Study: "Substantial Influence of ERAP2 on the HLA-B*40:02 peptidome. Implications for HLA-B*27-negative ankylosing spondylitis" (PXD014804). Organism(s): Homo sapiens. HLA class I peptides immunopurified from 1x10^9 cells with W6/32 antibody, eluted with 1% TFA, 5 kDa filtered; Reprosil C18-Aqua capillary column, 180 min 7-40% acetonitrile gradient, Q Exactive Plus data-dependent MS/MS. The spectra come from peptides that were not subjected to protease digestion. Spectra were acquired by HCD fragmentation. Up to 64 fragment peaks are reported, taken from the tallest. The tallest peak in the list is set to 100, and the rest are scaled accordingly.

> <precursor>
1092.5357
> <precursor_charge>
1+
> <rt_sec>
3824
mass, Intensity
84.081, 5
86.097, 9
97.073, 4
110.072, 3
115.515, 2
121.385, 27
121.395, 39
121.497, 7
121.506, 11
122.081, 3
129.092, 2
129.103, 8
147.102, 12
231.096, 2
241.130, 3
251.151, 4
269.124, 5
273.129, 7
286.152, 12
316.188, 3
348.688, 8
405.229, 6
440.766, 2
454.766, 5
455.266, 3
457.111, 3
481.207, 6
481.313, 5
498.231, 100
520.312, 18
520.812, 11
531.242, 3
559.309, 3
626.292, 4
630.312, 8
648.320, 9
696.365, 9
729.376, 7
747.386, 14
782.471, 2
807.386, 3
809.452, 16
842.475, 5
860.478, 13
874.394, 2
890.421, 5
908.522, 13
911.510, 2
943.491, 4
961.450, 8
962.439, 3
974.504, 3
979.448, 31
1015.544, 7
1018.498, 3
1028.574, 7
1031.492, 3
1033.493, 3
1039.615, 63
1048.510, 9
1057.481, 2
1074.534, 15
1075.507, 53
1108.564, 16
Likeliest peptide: REPDQTFSL (confident, 99%)
Calculated monoisotopic mass: 1091.5247 Da
Precursor error: +3.4 ppm
Explained intensity: 31%
Bonds covered: 5 of 8
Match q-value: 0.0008
Organism: Homo sapiens
Precursor neutral mass: 1091.528 Da
Annotated peaks: 86.097 -> imm. L/I, 286.152 -> b(2)+, 481.207 -> b(4)-NH3+, 498.231 -> b(4)+, 626.292 -> b(5)+, 807.386 -> y(7)+, 874.394 -> b(7)+, 961.450 -> b(8)+, 1074.534 -> p-H2O+, 1075.507 -> p-NH3+